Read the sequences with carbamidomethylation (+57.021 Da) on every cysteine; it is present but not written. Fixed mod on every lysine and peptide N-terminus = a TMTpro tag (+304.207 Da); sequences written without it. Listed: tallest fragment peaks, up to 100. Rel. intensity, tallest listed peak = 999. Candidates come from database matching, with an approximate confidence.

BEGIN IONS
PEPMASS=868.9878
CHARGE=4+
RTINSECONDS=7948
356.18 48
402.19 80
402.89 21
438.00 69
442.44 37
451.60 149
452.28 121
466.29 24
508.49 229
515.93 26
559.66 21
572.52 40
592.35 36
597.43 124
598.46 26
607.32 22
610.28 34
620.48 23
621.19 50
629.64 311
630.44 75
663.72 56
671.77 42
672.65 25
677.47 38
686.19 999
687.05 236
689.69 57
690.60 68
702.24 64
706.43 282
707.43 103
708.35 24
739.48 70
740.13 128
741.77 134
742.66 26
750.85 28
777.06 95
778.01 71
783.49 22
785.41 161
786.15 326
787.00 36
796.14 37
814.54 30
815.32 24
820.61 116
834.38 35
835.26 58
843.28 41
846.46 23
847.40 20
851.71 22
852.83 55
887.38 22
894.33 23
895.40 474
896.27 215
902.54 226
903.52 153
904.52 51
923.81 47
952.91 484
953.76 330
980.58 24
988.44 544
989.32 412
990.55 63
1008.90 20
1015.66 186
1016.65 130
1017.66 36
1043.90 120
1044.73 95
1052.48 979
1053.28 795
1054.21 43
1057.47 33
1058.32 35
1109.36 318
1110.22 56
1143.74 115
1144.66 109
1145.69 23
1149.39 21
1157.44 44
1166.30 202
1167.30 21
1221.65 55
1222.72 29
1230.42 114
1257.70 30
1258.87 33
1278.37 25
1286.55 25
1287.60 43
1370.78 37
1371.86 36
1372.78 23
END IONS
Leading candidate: ASENPVLQNIQADPTIVCTSFKK (99%)
Molecular formula: C135[13C]21H257N33[15N]6O46S; Calculated mass: 3471.9217 Da; Error: +0.1 ppm; Intensity explained: 48%; Taxon: Homo sapiens; Measured neutral mass: 3471.922 Da; Residues the ladder does not order: A1-E3, P5-V6, P14-K22
Peak annotations: 686.19 (b10²⁺); 1052.48 (y13²⁺); 988.44 (y12²⁺); 952.91 (y11²⁺); 895.40 (y10²⁺); 629.64 (b9²⁺ or y11-H2O³⁺); 706.43 (b4); 508.49 (b7²⁺); 902.54 (b6); 1015.66 (b7); 785.41 (b12²⁺ or b5-H2O); 903.52 (b6 M+1); 451.60 (y1); 1016.65 (b7 M+1); 820.61 (y16³⁺); 1143.74 (b8); 707.43 (b4 M+1); 1370.78 (b10); 1371.86 (b10 M+1); 592.35 (b3); 1257.70 (b9)

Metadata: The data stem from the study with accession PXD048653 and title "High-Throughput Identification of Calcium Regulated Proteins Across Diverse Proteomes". organism=Homo sapiens. The sample: strain: HEK293T; material: cell lysate, soluble fraction after heating; treatment: thermal gradient 42-62 °C (PISA); fraction: 2. Peptides were generated by digestion with trypsin. Instrument used: Orbitrap Eclipse. Fragmentation used: CID. Fragment m/z values are accurate only to about 0.5.